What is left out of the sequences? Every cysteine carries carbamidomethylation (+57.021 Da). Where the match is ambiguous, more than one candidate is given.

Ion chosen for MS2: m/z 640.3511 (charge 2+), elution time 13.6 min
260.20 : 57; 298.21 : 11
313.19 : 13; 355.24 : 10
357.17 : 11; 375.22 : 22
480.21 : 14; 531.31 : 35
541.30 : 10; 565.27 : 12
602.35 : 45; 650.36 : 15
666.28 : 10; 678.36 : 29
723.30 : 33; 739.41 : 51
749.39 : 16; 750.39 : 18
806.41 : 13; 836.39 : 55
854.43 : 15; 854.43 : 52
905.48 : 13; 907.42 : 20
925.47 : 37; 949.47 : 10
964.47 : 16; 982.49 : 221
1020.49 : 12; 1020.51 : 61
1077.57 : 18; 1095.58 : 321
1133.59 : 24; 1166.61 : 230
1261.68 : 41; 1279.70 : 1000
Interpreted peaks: 1279.70 [prec], 1095.58 [y11], 1166.61 [y12], 982.49 [y10], 1020.51 [b11], 260.20 [y2], 854.43 [y8], 739.41 [y7], 602.35 [y6], 925.47 [y9], 531.31 [y5], 678.36 [b7], 1133.59 [b12], 375.22 [y3], 1077.57 [y11-18], 964.47 [y10-18], 749.39 [b8], 650.36 [a7], 806.41 [b9], 905.48 [b10], 313.19 [internal AIGA], 298.21 [b3], 357.17 [internal IGAD], 541.30 [b6]
Proposed peptides:
1. IAIGADHAGVDLK | 0.99
Modifications: none; Calculated monoisotopic mass: 1278.6932 Da; Precursor error: -4.3 ppm; Matched intensity: 90%; Backbone bonds with an ion: 12 of 12; Protein's organism: Akkermansia muciniphila

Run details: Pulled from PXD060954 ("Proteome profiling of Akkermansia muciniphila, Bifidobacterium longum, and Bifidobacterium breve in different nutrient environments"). The analysed material came from Akkermansia muciniphila ATCC BAA-835. Recorded for this sample: strain: ATCC BAA-835; treatment: monoculture; medium: BHI base medium; material: cell pellet; time: 24 h. Protein digestion was performed with trypsin. Note that the instrument was timsTOF Pro.